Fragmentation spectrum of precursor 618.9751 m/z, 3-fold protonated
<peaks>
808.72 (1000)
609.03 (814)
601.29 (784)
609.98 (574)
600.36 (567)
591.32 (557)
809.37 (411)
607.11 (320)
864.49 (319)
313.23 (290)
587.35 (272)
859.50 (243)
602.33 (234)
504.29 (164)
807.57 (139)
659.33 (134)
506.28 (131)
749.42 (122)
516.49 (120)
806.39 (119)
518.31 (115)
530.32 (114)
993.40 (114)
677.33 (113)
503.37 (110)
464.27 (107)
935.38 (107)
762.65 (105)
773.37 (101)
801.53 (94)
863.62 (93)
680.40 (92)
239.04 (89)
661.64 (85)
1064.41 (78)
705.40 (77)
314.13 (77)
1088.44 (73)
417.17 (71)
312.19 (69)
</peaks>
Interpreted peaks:
313.23 → y2
773.37 → y6
516.49 → y8²⁺
808.72 → y13²⁺
859.50 → y14²⁺
239.04 → b2
677.33 → b6
530.32 → b5-H2O
659.33 → b6-H2O
806.39 → b7-H2O
935.38 → b8-H2O
1064.41 → b9-H2O
705.40 → b12-H2O²⁺
Leading candidate: HTPLVEFEEEESDK(+4.03)R(+6.02), 0.85 / none of these, 0.15
Calculated monoisotopic mass: 1853.9041 Da
Error: -0.3 ppm
Share of listed intensity explained: 28%
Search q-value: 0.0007
Protein match: Methylcrotonoyl-CoA carboxylase subunit alpha, mitochondrial (MCCC1, Q96RQ3)
Neutral mass: 1853.903 Da
Order taken from the database: P3-E6, E10-D13, K14-R15

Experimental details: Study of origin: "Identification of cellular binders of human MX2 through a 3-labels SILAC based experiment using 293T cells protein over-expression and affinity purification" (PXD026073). Sample organism: Homo sapiens. Experimental condition: strain: 293T; material: cell lysate; extract: streptavidin affinity purification. Proteins were subjected to digestion with trypsin. Mass spectrometer: LTQ Orbitrap Velos. Fragment tolerance: 0.5 m/z.